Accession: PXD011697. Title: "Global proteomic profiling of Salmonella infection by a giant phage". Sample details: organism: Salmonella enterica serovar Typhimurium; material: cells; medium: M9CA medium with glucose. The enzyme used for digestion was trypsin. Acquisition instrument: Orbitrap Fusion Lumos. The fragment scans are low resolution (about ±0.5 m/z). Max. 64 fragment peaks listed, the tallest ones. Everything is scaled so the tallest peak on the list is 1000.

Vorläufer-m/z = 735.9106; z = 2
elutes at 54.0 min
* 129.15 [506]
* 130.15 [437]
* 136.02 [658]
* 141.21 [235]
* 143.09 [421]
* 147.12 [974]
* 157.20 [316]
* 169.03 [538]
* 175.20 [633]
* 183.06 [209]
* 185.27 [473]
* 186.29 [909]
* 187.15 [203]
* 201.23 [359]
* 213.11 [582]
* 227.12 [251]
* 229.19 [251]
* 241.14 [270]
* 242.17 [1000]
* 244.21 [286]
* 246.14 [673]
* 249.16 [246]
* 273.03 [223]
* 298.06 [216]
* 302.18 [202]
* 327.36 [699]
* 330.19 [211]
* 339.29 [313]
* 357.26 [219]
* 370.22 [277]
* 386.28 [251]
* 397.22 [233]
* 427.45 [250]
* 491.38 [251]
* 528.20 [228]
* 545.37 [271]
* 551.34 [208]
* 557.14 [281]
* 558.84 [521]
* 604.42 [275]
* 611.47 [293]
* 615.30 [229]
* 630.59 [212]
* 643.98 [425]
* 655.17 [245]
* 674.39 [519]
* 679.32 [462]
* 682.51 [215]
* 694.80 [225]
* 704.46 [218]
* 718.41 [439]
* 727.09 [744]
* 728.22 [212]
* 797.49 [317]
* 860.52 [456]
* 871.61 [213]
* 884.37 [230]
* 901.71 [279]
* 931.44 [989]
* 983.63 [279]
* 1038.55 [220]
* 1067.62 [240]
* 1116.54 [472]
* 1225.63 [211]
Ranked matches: unidentified
Precursor neutral mass: 1469.807 Da